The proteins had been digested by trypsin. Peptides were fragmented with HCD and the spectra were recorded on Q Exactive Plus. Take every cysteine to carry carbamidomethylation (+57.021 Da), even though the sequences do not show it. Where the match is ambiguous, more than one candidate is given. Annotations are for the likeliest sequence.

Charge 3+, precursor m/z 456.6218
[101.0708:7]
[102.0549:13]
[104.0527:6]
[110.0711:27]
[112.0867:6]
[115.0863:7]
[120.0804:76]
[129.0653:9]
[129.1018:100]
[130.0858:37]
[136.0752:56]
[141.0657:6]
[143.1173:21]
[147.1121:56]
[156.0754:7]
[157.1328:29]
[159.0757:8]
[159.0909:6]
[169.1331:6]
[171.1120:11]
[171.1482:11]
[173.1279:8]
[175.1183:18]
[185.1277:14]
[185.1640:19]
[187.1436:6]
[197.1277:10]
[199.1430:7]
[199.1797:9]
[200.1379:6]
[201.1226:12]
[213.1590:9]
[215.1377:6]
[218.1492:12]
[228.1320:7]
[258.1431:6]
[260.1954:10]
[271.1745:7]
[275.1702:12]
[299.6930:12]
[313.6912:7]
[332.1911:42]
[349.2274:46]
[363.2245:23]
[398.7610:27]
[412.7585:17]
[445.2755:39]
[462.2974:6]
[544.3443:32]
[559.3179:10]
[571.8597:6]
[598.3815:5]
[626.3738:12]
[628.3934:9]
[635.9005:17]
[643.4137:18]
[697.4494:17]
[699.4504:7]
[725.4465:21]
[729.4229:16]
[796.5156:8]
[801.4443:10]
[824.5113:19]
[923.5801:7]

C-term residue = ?
Lysine, K.

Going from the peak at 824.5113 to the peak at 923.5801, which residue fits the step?
That is a gap of 99.0688, so it matches valine (V) (residue mass 99.0684).

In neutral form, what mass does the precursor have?
(m/z − 1.00728) × 3 = 1366.844 Da.

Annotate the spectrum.
147.1121 [y1], 218.1492 [y2], 275.1702 [y3], 332.1911 [y4], 445.2755 [y5], 544.3443 [y6], 643.4137 [y7], 571.8597 [y11(2+)], 635.9005 [y12(2+)], 626.3738 [b5], 313.6912 [b5(2+)], 725.4465 [b6], 363.2245 [b6(2+)], 824.5113 [b7], 412.7585 [b7(2+)], 923.5801 [b8], 462.2974 [b8(2+)], 129.1018 [y1-H2O], 130.0858 [y1-NH3], 200.1379 [y2-H2O], 201.1226 [y2-NH3], 258.1431 [y3-NH3], 598.3815 [a5], 697.4494 [a6], 796.5156 [a7], 101.0708 [internal GA-CO], 129.0653 [internal GA], 143.1173 [internal LG-CO], 171.1120 [internal LG], 171.1482 [internal VV-CO], 185.1640 [internal VL-CO], 199.1430 [internal VV], 213.1590 [internal VL], 228.1320 [internal LGG], 112.0867 [immonium R-NH3], 120.0804 [immonium F]

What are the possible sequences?
PKRPFVVVLGGAK (secure)

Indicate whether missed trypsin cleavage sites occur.
Yes: after K2 (1 in all).

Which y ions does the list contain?
y1, y2, y3, y4, y5, y6, y7, y11 and y12.

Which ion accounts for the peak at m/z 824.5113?
Identity of m/z 824.5113: b7 - the first 7 residues (PKRPFVV), charge 1+.

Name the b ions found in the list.
b5, b6, b7 and b8.